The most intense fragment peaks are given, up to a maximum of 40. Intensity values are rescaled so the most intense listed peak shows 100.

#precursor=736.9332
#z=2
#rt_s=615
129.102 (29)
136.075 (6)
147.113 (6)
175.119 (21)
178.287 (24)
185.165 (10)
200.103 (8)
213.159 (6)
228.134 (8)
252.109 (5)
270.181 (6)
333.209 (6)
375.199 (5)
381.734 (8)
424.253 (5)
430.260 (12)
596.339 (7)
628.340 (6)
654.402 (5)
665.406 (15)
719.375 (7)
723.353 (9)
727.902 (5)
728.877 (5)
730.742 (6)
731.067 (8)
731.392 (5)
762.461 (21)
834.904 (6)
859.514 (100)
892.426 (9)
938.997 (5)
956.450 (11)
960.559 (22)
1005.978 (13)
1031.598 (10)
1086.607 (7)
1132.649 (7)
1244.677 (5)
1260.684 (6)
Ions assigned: {"859.514": "y8", "960.559": "y9", "762.461": "y7", "175.119": "y1", "665.406": "y6", "430.260": "y8^2", "185.165": "a2", "1031.598": "y10", "381.734": "y7^2", "228.134": "int. VGA", "596.339": "b7-H2O", "1132.649": "y11", "213.159": "b2", "270.181": "b3", "424.253": "b5-H2O"}
Candidate: LVGATATPPPPPKAR
Probability: 0.99
Other candidates: n/a
Calculated monoisotopic mass: 1471.8511 Da
Mass error: +0.5 ppm
Matched intensity: 56%
Bond coverage: 9 of 14
Organism: Mus musculus

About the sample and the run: The sample was sourced from Mus musculus. Sample conditions: material: chromatoid body from testis; genotype: control (Smg6 floxed, Ngn3-Cre negative); extract: DDX4 immunoprecipitation (chromatoid body isolation). Cleaved with trypsin. Precursors were fragmented using HCD; instrument: LTQ Orbitrap Elite.